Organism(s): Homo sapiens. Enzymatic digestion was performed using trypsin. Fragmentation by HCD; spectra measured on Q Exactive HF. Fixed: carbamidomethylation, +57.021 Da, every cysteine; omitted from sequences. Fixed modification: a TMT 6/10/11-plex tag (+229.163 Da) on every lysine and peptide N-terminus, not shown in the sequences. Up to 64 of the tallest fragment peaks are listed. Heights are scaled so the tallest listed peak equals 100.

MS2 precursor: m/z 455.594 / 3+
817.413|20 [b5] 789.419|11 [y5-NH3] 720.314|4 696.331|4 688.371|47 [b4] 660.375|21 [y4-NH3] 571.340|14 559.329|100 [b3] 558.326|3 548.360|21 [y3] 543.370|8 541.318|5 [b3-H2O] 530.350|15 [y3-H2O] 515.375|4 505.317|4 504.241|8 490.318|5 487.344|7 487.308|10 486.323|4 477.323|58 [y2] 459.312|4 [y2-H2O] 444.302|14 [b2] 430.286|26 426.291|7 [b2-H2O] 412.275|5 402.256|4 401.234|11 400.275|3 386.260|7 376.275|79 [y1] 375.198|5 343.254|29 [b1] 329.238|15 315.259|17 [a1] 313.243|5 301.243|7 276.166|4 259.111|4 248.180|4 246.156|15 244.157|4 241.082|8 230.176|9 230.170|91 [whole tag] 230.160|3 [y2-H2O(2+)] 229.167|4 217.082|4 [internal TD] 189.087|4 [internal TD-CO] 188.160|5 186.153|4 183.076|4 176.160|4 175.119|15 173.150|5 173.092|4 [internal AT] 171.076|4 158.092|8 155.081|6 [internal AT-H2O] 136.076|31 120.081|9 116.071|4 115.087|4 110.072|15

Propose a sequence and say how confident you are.
ITDEEATK [high, 99%]
Looks chimeric with: VTLTSEEEAR, 3+, precursor 455.25. Ions: 175.119 -> y1, 246.156 -> y2, 375.198 -> y3, 430.286 -> b2, 504.241 -> y4, 543.370 -> b3, 720.314 -> y6